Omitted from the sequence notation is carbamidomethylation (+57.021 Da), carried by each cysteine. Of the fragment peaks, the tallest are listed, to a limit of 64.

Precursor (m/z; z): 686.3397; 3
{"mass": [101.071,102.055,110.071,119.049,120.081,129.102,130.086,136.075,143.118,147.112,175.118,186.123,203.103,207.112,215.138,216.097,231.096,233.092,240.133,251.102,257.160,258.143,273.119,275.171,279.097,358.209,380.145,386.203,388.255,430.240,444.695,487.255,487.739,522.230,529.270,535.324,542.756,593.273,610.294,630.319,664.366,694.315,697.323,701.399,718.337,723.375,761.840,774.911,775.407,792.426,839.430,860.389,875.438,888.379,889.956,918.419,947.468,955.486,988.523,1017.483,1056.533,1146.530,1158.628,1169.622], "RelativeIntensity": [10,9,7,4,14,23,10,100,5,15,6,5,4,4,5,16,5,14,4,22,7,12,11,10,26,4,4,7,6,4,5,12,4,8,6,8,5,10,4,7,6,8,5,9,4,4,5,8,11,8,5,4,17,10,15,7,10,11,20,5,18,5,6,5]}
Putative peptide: YDTEGKGHITYQEFLQK
Conf.: 0.99
Molecular formula: C93H137N23O30; Monoisotopic mass: 2055.9902 Da; Intensity explained: 67%; Cleavages seen: 13 of 16; From protein: EF-hand calcium-binding domain-containing protein 6 (EFCAB6, Q5THR3); Position in protein: 895-911; Organism: Homo sapiens; Precursor neutral mass: 2055.997 Da
Labelled peaks: imm. Y at 136.075; b2 at 279.097; y1-18 at 129.102; a2 at 251.102; y8 at 1056.533; y1 at 147.112; y15^2 at 889.956; imm. F at 120.081; y2-17 at 258.143; y13^2 13C at 775.407; y7 at 955.486; b8 at 888.379; y16^2 at 947.468; y1-17 at 130.086; imm. Q at 101.071; y2 at 275.171; imm. E at 102.055; y13^2 at 774.911; y4 at 535.324; y6 at 792.426; y2-18 at 257.160; imm. H at 110.071; y5 at 664.366; y3 at 388.255; b8^2 at 444.695; y9 at 1169.622; IT internal at 215.138; b13^2 at 761.840; GK internal at 186.123; TE internal at 231.096; b12^2 at 697.323; b10-18^2 at 542.756; y14^2 at 839.430; b3 at 380.145; TE-28 internal at 203.103; a8 at 860.389

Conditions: The biological material was derived from Homo sapiens. Sample conditions: material: ejaculated spermatozoa. Enzyme used for proteolysis: trypsin. Precursors were fragmented using HCD.